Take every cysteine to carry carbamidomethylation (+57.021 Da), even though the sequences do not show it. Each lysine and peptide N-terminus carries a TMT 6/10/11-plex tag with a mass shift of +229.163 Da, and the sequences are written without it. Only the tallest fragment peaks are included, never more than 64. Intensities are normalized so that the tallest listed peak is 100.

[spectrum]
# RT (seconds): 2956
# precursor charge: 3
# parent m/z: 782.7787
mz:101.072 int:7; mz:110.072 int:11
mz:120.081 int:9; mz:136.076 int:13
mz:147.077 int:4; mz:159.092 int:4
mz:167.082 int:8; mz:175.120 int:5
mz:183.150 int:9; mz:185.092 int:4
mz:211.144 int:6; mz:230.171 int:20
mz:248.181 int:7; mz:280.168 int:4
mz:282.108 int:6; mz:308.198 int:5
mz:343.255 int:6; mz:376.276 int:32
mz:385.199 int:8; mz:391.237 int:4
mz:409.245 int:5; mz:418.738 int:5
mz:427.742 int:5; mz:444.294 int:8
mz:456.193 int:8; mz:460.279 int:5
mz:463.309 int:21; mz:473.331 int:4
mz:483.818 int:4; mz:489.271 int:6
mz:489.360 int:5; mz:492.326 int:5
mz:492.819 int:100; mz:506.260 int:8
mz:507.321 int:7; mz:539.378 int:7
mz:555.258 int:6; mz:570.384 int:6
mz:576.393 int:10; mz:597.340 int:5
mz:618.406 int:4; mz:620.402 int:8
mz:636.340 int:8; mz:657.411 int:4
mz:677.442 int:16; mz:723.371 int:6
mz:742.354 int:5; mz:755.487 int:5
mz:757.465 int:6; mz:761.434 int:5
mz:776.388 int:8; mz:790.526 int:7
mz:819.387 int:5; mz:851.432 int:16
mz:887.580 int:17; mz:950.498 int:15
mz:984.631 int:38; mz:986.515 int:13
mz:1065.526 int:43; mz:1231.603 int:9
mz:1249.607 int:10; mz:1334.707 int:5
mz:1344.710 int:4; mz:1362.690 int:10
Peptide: MQFSQVDPSLPPLTISK, probability 99%
Calculated mass: 2345.3070 Da
Precursor error: +3.1 ppm
Matched intensity: 68%
Bond coverage: 14 of 16
Source protein: Type II inositol 1,4,5-trisphosphate 5-phosphatase (Inpp5b, D4A2N2)
Residues: 505-521
Organism: Rattus norvegicus
Measured neutral mass: 2345.314 Da
What each peak is:
101.07  immonium Q
120.08  immonium F
167.08  PS-18 internal
183.15  LP-28 internal
185.09  PS internal
211.14  LP internal
230.17  tag ion
308.20  LPP internal
376.28  y1
409.25  PPLT internal
444.29  y6(2+)
463.31  y2
483.82  y7-18(2+)
489.27  b2
492.82  y7(2+)
576.39  y3
636.34  b3
677.44  y4
723.37  b4
790.53  y5
851.43  b5
887.58  y6
950.50  b6
984.63  y7
1065.53  b7
1231.60  b9-18
1249.61  b9
1334.71  a10
1362.69  b10

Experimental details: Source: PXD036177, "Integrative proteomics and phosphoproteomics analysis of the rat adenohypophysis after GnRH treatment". Species sampled: Rattus norvegicus. Recorded for this sample: material: adenohypophysis; multiplexed conditions: negative control and GnRH (gonadorelin) treated. Digestion enzyme: trypsin. The peptide ions were fragmented by HCD; the mass spectrometer was Q Exactive HF.